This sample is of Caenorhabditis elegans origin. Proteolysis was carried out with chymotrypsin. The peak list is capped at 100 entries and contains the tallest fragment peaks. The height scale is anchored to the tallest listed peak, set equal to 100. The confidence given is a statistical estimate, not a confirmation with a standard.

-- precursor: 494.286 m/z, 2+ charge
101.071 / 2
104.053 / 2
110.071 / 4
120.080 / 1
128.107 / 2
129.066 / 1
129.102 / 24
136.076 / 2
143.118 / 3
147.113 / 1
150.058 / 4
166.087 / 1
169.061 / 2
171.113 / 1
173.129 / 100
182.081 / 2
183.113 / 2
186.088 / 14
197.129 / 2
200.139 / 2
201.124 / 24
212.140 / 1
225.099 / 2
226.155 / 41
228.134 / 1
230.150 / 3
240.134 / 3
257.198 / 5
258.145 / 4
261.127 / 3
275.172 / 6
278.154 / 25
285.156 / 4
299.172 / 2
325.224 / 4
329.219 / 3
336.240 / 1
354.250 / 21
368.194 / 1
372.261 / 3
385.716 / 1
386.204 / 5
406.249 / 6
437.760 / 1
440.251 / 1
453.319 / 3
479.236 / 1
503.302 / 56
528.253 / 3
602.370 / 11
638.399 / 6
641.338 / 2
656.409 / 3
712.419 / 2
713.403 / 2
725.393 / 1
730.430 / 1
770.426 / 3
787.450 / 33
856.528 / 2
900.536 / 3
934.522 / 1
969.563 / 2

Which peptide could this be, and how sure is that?
  SLGQVPKKM (almost certain)

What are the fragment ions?
150.058 -> y1, 278.154 -> y2, 406.249 -> y3, 503.302 -> y4, 602.370 -> y5, 730.430 -> y6, 787.450 -> y7, 900.536 -> y8, 201.124 -> b2, 258.145 -> b3, 386.204 -> b4, 261.127 -> y2-NH3, 713.403 -> y6-NH3, 770.426 -> y7-NH3, 385.716 -> y7-NH3++, 183.113 -> b2-H2O, 240.134 -> b3-H2O, 368.194 -> b4-H2O, 173.129 -> a2, 230.150 -> a3, 143.118 -> int LG-CO, 171.113 -> int LG, 186.088 -> int GQ, 197.129 -> int VP, 200.139 -> int QV-CO, 226.155 -> int PK, 228.134 -> int QV, 257.198 -> int KK, 285.156 -> int GQV, 299.172 -> int LGQ, 325.224 -> int VPK, 354.250 -> int PKK, 453.319 -> int VPKK, 101.071 -> immonium Q, 104.053 -> immonium M

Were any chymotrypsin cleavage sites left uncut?
Missed cleavages: 1; C-terminal to L2.